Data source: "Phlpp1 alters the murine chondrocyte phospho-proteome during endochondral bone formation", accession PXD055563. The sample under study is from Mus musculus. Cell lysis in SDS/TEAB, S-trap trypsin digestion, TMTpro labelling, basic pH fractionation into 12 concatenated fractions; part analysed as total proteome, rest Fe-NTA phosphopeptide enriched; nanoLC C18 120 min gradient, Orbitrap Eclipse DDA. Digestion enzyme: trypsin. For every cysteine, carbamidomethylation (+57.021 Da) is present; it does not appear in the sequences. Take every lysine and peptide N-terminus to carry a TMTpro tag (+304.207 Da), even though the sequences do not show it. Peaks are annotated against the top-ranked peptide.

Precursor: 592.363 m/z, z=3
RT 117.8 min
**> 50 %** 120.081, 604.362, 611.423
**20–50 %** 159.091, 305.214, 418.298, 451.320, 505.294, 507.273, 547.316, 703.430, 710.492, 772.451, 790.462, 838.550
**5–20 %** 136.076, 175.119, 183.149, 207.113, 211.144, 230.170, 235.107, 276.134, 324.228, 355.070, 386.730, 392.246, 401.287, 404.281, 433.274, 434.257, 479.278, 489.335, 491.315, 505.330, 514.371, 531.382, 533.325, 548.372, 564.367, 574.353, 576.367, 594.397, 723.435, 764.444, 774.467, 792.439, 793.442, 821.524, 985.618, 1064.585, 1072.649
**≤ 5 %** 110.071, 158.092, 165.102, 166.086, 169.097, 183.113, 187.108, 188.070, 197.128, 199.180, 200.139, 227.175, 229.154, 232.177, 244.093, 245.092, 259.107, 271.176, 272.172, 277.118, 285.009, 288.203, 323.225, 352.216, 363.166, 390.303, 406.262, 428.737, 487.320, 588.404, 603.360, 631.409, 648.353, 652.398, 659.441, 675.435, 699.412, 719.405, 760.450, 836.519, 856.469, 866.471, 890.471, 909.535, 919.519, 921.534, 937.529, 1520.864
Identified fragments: 120.081 -> imm. F | 158.092 -> y1-NH3 | 169.097 -> int(VS-H2O) | 175.119 -> y1 | 183.149 -> int(PL-CO) | 187.108 -> int(VS) | 197.128 -> int(VP) | 199.180 -> int(LI-CO) | 207.113 -> int(SF-CO) | 211.144 -> int(PL) | 227.175 -> int(LI) | 235.107 -> int(SF) | 271.176 -> y2-NH3 | 276.134 -> int(FQ) | 288.203 -> y2 | 305.214 -> intact tag | 324.228 -> int(PLI) | 363.166 -> int(SFQ) | 401.287 -> y3 | 406.262 -> a1 | 434.257 -> b1 | 505.294 -> b2 | 514.371 -> y4 | 576.367 -> a3 | 594.397 -> y5-NH3 | 604.362 -> b3 | 611.423 -> y5 | 675.435 -> a4 | 703.430 -> b4 | 710.492 -> y6 | 772.451 -> b5-H2O | 790.462 -> b5 | 821.524 -> y7-NH3 | 838.550 -> y7 | 909.535 -> a6 | 919.519 -> b6-H2O | 937.529 -> b6 | 985.618 -> y8 | 1072.649 -> y9
Assignment: EAVVSFQVPLILR
Conf.: near certain, 99%
Modifications: only the fixed ones
Elemental formula: C77[13C]7H140N18[15N]2O21
Backbone bonds with an ion: 12 of 12
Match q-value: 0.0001
Protein's organism: Mus musculus